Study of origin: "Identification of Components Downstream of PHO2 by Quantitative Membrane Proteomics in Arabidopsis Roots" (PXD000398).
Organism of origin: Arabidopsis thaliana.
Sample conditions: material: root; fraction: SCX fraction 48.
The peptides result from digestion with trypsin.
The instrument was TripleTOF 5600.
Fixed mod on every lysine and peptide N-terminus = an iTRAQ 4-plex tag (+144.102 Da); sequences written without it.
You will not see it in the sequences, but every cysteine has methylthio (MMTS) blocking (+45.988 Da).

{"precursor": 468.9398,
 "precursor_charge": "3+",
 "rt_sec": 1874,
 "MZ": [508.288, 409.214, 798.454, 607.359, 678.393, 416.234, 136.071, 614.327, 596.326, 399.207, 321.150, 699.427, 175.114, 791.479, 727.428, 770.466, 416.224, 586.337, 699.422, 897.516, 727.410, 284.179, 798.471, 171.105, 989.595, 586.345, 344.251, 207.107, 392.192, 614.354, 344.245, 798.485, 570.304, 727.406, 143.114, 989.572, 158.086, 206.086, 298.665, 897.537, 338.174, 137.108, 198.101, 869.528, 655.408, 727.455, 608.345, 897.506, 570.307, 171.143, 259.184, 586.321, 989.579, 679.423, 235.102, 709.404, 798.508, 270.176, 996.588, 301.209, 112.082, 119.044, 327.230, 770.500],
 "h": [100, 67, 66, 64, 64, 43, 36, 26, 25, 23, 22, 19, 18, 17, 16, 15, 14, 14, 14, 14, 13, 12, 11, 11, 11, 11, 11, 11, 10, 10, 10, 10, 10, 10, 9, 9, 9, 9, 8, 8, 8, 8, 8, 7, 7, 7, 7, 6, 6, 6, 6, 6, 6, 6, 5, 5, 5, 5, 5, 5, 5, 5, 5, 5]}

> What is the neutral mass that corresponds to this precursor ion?
The value is 1403.798 Da, the product of (m/z − 1.00728) and 3.

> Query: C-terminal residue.
Arginine (R)

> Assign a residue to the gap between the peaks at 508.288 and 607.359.
The distance between the peaks is 99.071, which fits the residue mass of valine (V), 99.068.

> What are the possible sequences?
RDPTLAVVAYR (very high)

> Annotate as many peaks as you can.
298.67 -> b4-H2O++, 301.21 -> b1, 321.15 -> y2-NH3, 392.19 -> y3-NH3, 399.21 -> b2-NH3, 409.21 -> y3, 416.23 -> b2, 508.29 -> y4, 586.35 -> a4, 596.33 -> b4-H2O, 607.36 -> y5, 614.33 -> b4, 678.39 -> y6, 699.43 -> a5, 709.40 -> b5-H2O, 727.43 -> b5, 770.47 -> a6, 791.48 -> y7, 798.45 -> b6, 869.53 -> a7, 897.54 -> b7, 989.58 -> y9, 996.59 -> b8

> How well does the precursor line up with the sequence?
theoretical_mz=468.9408; error=-2.2 ppm.

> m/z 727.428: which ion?
The peak at m/z 727.428 is the ion b5, which here means the first 5 residues (RDPTL), charge 1+.